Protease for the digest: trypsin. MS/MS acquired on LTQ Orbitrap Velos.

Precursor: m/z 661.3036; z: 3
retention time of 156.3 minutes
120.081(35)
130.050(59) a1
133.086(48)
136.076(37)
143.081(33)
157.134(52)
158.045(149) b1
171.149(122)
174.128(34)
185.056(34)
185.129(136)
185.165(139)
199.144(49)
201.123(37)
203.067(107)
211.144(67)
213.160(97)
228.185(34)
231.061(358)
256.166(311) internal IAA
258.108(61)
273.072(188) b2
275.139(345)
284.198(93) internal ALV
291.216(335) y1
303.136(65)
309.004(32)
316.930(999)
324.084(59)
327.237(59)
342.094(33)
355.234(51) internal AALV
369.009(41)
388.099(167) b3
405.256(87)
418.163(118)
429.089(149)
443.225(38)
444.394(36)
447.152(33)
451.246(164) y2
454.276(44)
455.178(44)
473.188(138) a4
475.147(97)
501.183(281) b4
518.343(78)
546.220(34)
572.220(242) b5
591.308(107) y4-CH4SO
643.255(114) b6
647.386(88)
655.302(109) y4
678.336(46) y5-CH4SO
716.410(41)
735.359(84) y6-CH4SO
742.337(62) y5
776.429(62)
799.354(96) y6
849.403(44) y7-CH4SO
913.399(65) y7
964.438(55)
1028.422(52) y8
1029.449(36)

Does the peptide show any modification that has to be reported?
Yes, it carries acetylation on the N-terminus, oxidation on M15, carbamidomethylation on C16 and an iTRAQ 4-plex tag on K17.

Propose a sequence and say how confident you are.
(ac)-DDDIAALVVDNGSGM(ox)C(cam)K(itraq4) (0.99)

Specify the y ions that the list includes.
y1, y2, y4, y5, y6, y7 and y8.

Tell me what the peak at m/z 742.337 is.
At m/z 742.337: y5, corresponding to the last 5 residues (SGMCK), charge 1+.

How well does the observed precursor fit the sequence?
With a calculated m/z of 661.3036, the error comes to 0.0 ppm.

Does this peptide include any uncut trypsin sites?
None.